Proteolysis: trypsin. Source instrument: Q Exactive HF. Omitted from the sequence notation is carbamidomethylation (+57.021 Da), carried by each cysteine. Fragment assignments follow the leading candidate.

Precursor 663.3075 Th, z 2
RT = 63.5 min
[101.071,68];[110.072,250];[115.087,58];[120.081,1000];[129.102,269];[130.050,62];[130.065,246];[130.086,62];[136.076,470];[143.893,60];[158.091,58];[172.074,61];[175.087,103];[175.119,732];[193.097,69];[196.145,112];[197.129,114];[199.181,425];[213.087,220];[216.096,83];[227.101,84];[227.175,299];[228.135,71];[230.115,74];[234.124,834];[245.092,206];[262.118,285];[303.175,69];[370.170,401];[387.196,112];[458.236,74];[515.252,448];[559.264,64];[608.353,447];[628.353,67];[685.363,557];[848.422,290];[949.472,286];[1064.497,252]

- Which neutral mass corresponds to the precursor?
  First m/z − 1.00728, then × 2: 1324.600 Da.

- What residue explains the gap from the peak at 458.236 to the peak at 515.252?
  That is a gap of 57.016, so it matches glycine (G) (residue mass 57.021).

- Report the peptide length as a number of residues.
  The peptide has 12 residues.

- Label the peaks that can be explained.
  175.119: y1 +R, 387.196: y3 +PD, 458.236: y4 +A, 515.252: y5 +G, 685.363: y7 +GL, 848.422: y8 +Y, 949.472: y9 +T, 1064.497: y10 +D, 262.118: b2 +NF, 158.091: y1-NH3, 370.170: y3-NH3, 245.092: b2-NH3, 234.124: a2, 213.087: internal PD, 228.135: internal GLG, 120.081: immonium F, 136.076: immonium Y

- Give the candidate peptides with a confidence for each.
  NFDTYGLGAPDR [99%]

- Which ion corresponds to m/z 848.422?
  The peak at m/z 848.422 comes from y8, that is, the last 8 residues (YGLGAPDR), charge 1+.

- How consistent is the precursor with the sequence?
  The calculated m/z is 663.3097, so the error is -3.3 ppm.